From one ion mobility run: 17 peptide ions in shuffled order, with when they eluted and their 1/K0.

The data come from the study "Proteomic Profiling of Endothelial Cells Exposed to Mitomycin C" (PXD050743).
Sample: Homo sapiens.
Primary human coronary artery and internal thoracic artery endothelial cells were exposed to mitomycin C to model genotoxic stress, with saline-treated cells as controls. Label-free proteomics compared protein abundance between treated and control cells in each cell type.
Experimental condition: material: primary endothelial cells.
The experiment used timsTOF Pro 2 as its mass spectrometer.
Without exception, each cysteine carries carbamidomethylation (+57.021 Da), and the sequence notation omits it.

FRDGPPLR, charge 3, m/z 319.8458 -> 1/K0 0.675, RT 12.4 min
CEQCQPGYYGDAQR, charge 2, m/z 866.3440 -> 1/K0 1.046, RT 10.9 min
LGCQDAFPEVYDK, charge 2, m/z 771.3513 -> 1/K0 1.027, RT 30.8 min
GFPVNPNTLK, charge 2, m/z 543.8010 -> 1/K0 0.871, RT 29.1 min
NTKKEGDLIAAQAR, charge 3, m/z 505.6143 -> 1/K0 0.819, RT 10.1 min
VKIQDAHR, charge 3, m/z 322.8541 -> 1/K0 0.673, RT 6.2 min
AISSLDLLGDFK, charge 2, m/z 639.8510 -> 1/K0 0.963, RT 54.7 min
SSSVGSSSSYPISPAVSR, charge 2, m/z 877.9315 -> 1/K0 1.080, RT 22.9 min
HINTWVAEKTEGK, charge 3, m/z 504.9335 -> 1/K0 0.827, RT 13.3 min
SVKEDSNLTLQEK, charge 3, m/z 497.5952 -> 1/K0 0.764, RT 13.0 min
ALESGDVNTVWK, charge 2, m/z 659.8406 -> 1/K0 0.951, RT 27.3 min
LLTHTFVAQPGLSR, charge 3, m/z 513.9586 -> 1/K0 0.809, RT 28.4 min
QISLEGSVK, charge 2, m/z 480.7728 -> 1/K0 0.837, RT 18.9 min
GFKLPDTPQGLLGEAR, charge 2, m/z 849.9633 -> 1/K0 1.100, RT 46.7 min
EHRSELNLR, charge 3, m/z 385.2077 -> 1/K0 0.747, RT 9.0 min
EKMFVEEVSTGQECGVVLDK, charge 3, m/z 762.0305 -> 1/K0 0.930, RT 35.4 min
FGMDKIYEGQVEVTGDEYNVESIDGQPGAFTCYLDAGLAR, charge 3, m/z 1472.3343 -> 1/K0 1.242, RT 58.0 min